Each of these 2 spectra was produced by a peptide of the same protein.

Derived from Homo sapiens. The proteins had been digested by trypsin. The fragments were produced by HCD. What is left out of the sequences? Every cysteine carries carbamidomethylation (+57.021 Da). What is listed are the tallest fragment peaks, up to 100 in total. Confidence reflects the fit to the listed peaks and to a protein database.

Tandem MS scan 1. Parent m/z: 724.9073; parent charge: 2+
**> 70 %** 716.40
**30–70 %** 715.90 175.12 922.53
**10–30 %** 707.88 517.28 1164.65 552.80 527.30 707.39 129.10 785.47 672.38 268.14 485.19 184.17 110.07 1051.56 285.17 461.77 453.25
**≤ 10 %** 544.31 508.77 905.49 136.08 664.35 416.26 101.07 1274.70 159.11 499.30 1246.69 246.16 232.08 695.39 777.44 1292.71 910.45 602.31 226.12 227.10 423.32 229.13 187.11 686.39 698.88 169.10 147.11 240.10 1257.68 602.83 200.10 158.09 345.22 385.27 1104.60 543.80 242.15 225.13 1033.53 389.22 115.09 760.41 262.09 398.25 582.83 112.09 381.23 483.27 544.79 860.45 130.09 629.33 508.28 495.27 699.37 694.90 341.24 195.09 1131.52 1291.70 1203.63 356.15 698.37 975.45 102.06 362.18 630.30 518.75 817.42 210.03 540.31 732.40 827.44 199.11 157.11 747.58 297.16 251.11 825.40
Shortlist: {"QRLEHLQQAVAR": 0.99}
Marked peaks:
175.12 y1
246.16 y2
345.22 y3
416.26 y4
672.38 y6
785.47 y7
922.53 y8
461.77 y8^2
1051.56 y9
1164.65 y10
582.83 y10^2
285.17 b2
398.25 b3
527.30 b4
664.35 b5
777.44 b6
389.22 b6^2
905.49 b7
453.25 b7^2
517.28 b8^2
1104.60 b9
552.80 b9^2
1274.70 b11
157.11 y1-18
158.09 y1-17
229.13 y2-17
268.14 b2-17
381.23 b3-17
760.41 b6-17
508.28 b8-18^2
508.77 b8-17^2
543.80 b9-18^2
1257.68 b11-17
629.33 b11-17^2
101.07 a1
499.30 a4
715.90 prec-18^2
716.40 prec-17^2
200.10 int. QA
242.15 int. LQ
102.06 imm. E
110.07 imm. H
112.09 imm. R-17

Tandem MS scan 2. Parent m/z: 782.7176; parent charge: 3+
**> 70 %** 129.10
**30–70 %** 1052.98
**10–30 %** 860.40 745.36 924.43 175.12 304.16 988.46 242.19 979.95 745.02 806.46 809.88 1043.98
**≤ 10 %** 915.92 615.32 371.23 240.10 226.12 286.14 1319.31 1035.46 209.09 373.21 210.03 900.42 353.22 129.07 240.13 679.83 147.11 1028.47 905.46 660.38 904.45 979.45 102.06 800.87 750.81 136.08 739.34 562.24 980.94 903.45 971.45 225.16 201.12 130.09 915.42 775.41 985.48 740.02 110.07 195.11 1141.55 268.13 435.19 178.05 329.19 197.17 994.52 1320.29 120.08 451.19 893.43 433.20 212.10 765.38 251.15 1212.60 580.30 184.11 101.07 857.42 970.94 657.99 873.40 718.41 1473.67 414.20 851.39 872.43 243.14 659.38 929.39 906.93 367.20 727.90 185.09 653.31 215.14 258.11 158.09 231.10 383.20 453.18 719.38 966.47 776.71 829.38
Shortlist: {"LKEQQTEMEAIQAQREEER": 0.99}
Marked peaks:
175.12 y1
304.16 y2
433.20 y3
562.24 y4
615.32 y10^2
679.83 y11^2
745.36 y12^2
809.88 y13^2
860.40 y14^2
924.43 y15^2
1052.98 y17^2
745.02 y18^3
242.19 b2
371.23 b3
988.46 b8
158.09 y1-17
829.38 y6-17
900.42 y7-17
1028.47 y8-17
1141.55 y9-17
1212.60 y10-17
800.87 y13-18^2
851.39 y14-18^2
915.42 y15-18^2
915.92 y15-17^2
979.45 y16-18^2
979.95 y16-17^2
1043.98 y17-18^2
225.16 b2-17
353.22 b3-18
971.45 b8-17
776.71 prec-18^3
231.10 int. TE
240.10 int. EQ-18
258.11 int. EQ
101.07 imm. Q
102.06 imm. E

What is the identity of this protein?
Centrosome-associated protein CEP250 (CEP250, Q9BV73).